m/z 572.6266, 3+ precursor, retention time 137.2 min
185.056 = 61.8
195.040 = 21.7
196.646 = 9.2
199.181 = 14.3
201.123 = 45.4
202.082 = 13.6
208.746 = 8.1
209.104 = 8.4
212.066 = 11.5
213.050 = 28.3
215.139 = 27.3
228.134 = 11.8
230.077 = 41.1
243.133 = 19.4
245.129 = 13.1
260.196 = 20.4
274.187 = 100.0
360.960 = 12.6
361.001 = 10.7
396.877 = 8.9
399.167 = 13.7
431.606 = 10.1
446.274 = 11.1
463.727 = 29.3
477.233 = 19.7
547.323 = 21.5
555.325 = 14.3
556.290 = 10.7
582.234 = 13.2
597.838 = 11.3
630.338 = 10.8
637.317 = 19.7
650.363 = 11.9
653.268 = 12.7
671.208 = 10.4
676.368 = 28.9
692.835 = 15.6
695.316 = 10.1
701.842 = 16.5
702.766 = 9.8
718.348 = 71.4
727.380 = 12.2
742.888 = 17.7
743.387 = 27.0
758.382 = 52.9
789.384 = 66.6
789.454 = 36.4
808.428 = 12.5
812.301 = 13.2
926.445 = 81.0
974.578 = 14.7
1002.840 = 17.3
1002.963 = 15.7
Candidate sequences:
- SIIESFIHAGASNDVR | 90%
Molecular formula: C74H118N22O25
Mass error: -3.4 ppm
Backbone bonds with an ion: 7 of 15
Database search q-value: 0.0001
Residues whose order the peaks leave open: S1-I2, S5-I7, G10-D14, V15-R16
Labelled peaks:
274.187	y2
718.348	y7
789.384	y8
926.445	y9
463.727	y9++
637.317	y12++
701.842	y13++
758.382	y14++
201.123	b2
692.835	y13-H2O++
202.082	internal SN
209.104	internal HA
215.139	internal IE-CO
230.077	internal ND
243.133	internal IE
477.233	internal IESF

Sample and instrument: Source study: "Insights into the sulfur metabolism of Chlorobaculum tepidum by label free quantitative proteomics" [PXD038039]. The sample is from Chlorobaculum tepidum TLS. Sample conditions: material: whole cell lysate; time: 40 hours post incubation. Proteolysis was carried out with trypsin. The technique used to fragment the peptides was HCD.